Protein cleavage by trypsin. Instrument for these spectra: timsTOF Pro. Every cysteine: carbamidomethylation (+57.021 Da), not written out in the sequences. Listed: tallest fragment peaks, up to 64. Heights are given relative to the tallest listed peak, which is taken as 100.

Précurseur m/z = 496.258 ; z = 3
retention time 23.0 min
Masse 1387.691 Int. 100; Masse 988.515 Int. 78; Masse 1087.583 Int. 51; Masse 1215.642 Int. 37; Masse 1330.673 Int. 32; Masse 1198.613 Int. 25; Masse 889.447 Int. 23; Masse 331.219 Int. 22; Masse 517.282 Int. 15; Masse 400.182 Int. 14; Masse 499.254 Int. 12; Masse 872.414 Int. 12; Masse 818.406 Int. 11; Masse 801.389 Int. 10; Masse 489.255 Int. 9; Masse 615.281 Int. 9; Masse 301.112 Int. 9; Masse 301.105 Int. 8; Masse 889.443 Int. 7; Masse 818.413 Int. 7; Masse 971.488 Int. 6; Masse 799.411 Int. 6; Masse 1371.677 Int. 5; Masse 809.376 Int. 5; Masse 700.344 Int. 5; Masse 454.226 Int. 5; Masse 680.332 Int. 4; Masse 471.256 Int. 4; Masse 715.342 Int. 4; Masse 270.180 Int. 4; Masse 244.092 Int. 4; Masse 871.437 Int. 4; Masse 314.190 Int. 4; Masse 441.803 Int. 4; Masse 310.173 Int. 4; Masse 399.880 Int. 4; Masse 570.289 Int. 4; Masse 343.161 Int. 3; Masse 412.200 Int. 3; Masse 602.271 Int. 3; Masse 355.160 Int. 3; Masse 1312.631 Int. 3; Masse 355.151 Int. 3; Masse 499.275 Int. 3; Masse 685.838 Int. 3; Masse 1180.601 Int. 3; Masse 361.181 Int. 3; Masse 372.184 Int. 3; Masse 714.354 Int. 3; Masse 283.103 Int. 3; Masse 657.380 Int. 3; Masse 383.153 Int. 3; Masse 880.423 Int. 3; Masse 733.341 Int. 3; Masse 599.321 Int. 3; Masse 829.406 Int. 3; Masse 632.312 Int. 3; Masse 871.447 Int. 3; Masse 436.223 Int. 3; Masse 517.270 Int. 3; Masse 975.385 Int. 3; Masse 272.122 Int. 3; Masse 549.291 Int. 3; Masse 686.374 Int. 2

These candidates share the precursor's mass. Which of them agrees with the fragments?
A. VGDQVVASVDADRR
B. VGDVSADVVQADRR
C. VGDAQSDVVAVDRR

A
Ion types: b and y; matched: 14 for A, 7 for B and 7 for C.

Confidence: 99%
Marked peaks: 331.219 y2+ +RR, 517.282 y4+ +AD, 632.312 y5+ +D, 818.413 y7+ +SV, 889.447 y8+ +A, 988.515 y9+ +V, 1087.583 y10+ +V, 1215.642 y11+ +Q, 1330.673 y12+ +D, 1387.691 y13+ +G, 272.122 b3+ +VGD, 400.182 b4+ +Q, 499.254 b5+ +V, 1312.631 b13+, 314.190 y2-NH3+, 499.275 y4-H2O+, 615.281 y5-NH3+, 714.354 y6-NH3+, 801.389 y7-NH3+, 871.437 y8-H2O+, 872.414 y8-NH3+, 436.223 y8-H2O++, 971.488 y9-NH3+, 1198.613 y11-NH3+, 599.321 y11-H2O++, 685.838 y13-NH3++, 383.153 b4-NH3+, 372.184 a4+, 471.256 a5+, 244.092 internal DQ, 270.180 internal VVA, 301.112 internal GDQ, 343.161 internal DQV